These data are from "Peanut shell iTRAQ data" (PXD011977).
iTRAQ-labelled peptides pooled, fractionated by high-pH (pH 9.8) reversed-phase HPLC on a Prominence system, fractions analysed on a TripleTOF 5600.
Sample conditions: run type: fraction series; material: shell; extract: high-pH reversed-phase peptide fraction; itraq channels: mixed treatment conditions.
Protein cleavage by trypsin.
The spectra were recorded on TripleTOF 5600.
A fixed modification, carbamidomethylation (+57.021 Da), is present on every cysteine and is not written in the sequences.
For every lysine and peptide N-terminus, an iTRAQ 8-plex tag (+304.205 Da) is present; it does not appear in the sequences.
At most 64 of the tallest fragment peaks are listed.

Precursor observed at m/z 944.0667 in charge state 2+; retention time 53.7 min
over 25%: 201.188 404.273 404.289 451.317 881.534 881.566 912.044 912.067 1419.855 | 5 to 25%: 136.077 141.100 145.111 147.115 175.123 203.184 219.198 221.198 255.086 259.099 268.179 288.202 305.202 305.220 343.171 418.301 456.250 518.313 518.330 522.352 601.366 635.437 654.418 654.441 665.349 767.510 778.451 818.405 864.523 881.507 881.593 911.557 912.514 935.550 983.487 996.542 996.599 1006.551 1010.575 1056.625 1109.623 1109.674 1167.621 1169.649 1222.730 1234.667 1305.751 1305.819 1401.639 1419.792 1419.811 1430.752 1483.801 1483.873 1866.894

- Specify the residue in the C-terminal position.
  R (arginine).

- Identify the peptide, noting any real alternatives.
  VNM(ox)ILDNLPVAVLR
Reliability: confident, 99%

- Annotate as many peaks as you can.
  288.202: y2 | 654.441: y6 | 767.510: y7 | 881.566: y8 | 996.599: y9 | 1109.674: y10 | 1222.730: y11 | 1483.801: y13 | 404.273: b1 | 518.330: b2 | 665.349: b3 | 778.451: b4 | 1006.551: b6 | 864.523: y8-NH3 | 935.550: p-NH3++